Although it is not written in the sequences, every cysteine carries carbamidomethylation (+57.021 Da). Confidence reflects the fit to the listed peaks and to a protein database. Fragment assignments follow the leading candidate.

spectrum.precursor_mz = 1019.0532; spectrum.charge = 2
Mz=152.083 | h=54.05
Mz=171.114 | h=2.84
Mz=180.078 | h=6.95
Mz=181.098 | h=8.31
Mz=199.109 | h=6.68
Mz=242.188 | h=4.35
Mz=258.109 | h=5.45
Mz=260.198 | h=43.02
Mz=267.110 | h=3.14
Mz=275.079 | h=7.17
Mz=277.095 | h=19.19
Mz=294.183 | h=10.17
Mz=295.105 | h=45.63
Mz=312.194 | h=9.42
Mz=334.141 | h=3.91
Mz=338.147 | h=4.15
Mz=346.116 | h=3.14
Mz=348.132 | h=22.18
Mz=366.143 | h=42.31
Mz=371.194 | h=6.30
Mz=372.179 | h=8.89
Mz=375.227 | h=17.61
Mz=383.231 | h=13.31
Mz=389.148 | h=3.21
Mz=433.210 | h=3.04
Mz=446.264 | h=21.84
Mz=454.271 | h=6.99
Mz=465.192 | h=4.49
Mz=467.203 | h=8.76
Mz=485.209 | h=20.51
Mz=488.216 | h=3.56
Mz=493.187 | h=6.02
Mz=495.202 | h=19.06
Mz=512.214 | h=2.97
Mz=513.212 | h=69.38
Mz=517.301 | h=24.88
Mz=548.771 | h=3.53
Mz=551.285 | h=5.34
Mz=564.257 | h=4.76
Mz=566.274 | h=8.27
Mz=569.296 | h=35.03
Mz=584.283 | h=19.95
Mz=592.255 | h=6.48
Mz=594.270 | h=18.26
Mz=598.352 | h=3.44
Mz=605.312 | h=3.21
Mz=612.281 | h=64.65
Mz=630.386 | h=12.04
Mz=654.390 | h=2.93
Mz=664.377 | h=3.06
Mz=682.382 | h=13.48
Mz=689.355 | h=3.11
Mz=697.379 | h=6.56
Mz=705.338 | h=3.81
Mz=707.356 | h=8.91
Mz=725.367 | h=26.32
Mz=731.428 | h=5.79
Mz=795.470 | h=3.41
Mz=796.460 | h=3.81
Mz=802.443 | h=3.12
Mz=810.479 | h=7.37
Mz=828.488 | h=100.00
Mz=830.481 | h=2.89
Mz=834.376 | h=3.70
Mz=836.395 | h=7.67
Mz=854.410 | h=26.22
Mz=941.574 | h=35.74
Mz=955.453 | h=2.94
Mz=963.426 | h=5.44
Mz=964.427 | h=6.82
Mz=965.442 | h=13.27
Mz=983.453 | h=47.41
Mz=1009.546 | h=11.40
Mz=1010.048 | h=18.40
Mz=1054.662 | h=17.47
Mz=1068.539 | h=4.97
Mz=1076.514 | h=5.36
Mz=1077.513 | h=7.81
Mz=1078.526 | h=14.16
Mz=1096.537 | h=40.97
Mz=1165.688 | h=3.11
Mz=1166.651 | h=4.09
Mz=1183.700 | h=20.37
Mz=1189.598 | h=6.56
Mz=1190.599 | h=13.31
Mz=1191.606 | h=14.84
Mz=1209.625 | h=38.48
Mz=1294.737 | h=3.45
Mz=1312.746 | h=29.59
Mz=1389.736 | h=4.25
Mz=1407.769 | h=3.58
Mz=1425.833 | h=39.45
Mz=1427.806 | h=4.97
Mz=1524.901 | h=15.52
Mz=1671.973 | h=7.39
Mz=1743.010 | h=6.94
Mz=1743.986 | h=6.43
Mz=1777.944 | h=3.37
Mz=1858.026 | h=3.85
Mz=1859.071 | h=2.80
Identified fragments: 260.198 is y2 +LK, 375.227 is y3 +D, 446.264 is y4 +A, 517.301 is y5 +A, 630.386 is y6 +L, 731.428 is y7 +T, 828.488 is y8 +P, 941.574 is y9 +L, 1054.662 is y10 +I, 1183.700 is y11 +E, 1312.746 is y12 +E, 1425.833 is y13 +L, 1524.901 is y14 +V, 1671.973 is y15 +F, 1743.010 is y16 +A, 1858.026 is y17 +D, 180.078 is b1 +(+42.01)-H, 295.105 is b2 +D, 366.143 is b3 +A, 513.212 is b4 +F, 612.281 is b5 +V, 725.367 is b6 +L, 854.410 is b7 +E, 983.453 is b8 +E, 1096.537 is b9 +I, 548.771 is b9++, 1209.625 is b10 +L, 605.312 is b10++, 242.188 is y2-H2O, 810.479 is y8-H2O, 1165.688 is y11-H2O, 1294.737 is y12-H2O, 277.095 is b2-H2O, 348.132 is b3-H2O, 495.202 is b4-H2O, 594.270 is b5-H2O, 707.356 is b6-H2O, 836.395 is b7-H2O, 965.442 is b8-H2O, 1078.526 is b9-H2O, 1191.606 is b10-H2O, 152.083 is a1, 267.110 is a2, 338.147 is a3, 584.283 is a5, 955.453 is a8, 1068.539 is a9, 1010.048 is precursor-H2O++, 171.114 is internal-PT-CO, 181.098 is internal-PT-H2O, 199.109 is internal-PT, 258.109 is internal-AAD, 294.183 is internal-LPT-H2O, 312.194 is internal-LPT, 334.141 is internal-DAF, 371.194 is internal-LAAD, 372.179 is internal-LEE, 383.231 is internal-PTLA, 433.210 is internal-DAFV, 454.271 is internal-PTLAA, 569.296 is internal-PTLAAD
Top hit: (+42.01)-HDAFVLEEILPTLAADLK (fairly confident)
Modified residues: acetylation on the N-terminus; Molecular formula: C94H149N21O29; Theoretical neutral mass: 2036.0830 Da; Error: +4.3 ppm; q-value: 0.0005; Residues the ladder does not order: L17-K18

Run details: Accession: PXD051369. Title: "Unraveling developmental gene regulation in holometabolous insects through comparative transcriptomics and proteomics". Taxonomy: Bombyx mori. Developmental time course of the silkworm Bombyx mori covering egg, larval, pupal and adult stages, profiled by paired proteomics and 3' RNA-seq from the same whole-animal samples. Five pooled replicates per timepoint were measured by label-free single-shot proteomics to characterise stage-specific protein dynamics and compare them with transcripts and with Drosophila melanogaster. Sample details: material: whole animal; time: egg, freshly laid (white); stage: egg. Proteins were proteolysed with trypsin. Instrument: Orbitrap Exploris 480, HCD.